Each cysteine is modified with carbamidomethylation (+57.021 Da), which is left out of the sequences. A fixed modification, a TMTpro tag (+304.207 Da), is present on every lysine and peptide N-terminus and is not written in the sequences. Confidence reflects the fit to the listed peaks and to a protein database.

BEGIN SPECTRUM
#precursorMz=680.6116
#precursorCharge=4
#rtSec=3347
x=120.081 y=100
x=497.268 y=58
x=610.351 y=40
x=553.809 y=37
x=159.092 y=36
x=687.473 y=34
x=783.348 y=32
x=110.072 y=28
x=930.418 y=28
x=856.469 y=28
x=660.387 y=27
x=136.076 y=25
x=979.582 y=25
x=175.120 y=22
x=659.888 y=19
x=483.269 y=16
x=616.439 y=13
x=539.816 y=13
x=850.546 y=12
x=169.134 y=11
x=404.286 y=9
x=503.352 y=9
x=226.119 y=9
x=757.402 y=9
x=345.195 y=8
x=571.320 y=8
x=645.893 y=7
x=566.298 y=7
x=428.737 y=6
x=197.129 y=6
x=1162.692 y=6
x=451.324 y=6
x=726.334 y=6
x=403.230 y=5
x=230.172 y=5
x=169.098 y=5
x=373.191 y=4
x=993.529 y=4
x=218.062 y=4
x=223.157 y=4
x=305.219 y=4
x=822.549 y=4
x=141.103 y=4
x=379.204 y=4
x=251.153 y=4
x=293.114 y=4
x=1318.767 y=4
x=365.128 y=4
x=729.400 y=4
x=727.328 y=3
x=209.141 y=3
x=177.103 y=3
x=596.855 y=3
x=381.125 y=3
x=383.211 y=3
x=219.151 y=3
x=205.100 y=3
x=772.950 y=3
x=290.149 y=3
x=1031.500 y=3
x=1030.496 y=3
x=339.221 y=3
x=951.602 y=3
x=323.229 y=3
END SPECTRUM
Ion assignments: imm. F at 120.081 | b(5)^2 at 497.268 | b(7)^2 at 610.351 | b(6)^2 at 553.809 | imm. W at 159.092 | y(6) at 783.348 | imm. H at 110.072 | y(7) at 930.418 | b(4) at 856.469 | b(8)^2 iso1 at 660.387 | imm. Y at 136.076 | y(1) at 175.120 | b(8)^2 at 659.888 | internal-VP-CO at 169.134 | internal-PAG at 226.119 | b(3) at 757.402 | b(2) at 571.320 | y(4) at 566.298 | b(4)^2 at 428.737 | internal-VP at 197.129 | y(5) at 726.334 | y(3) at 403.230 | internal-PA at 169.098 | internal-PAGF at 373.191 | b(5) at 993.529 | internal-GC at 218.062 | internal-HI-CO at 223.157 | tag ion at 305.219 | internal-PA-CO at 141.103 | b(3)^2 at 379.204 | internal-HI at 251.153 | b(8) at 1318.767 | internal-FGC at 365.128 | a(3) at 729.400 | internal-GF-CO at 177.103 | internal-GCY at 381.125 | internal-GF at 205.100 | y(2) at 290.149
Proposed peptide: EHWVHILVPAGFVFGCYLDR - confident
Formula: C123[13C]7H188N30[15N]2O30S
Intensity explained: 75%
Bonds covered: 14 of 19
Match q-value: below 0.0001
Measured neutral mass: 2718.417 Da
Residues the ladder does not order: E1-H2, P9-V13

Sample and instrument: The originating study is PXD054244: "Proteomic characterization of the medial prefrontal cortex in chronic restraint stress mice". The sample comes from Mus musculus. The sample: material: medial prefrontal cortex. The peptides come from proteins digested with trypsin. MS used: Orbitrap Fusion Lumos.